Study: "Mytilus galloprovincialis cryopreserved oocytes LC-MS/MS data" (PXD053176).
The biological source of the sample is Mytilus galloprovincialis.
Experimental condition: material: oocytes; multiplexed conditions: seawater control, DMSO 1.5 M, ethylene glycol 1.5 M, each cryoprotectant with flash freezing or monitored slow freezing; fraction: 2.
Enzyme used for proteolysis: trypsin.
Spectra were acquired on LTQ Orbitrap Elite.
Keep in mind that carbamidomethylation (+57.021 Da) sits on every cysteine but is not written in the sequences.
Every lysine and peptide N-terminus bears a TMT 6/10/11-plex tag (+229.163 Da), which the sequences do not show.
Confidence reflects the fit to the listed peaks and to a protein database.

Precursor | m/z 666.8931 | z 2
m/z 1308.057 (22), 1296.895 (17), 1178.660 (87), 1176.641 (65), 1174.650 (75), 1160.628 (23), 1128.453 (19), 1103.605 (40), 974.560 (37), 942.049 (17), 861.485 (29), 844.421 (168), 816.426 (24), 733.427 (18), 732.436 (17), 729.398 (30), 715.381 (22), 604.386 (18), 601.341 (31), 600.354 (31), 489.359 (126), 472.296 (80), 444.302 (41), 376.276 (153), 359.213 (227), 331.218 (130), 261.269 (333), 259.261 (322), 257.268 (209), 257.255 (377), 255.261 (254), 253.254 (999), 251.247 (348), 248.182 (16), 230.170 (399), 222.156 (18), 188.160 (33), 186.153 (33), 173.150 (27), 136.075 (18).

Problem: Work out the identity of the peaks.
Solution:
230.17 cleaved tag
331.22 a1
359.21 b1
376.28 y1
444.30 a2
472.30 b2
489.36 y2
600.35 b3
604.39 y3
729.40 b4
733.43 y4
816.43 a5
844.42 b5
861.49 y5
974.56 y6

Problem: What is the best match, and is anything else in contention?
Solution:
- ELQEDLK: almost certain

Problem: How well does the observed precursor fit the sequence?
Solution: Calc. m/z 666.8924, error +1.1 ppm.

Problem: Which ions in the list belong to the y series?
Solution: y1, y2, y3, y4, y5 and y6.

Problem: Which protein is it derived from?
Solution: Inverted formin-2 (MGAL_10B020246, A0A8B6GAQ7), residues 792 to 798; number of other genes with the same peptide: 1.

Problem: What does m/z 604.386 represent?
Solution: m/z 604.386 = y3; the last 3 residues (DLK), charge 1+.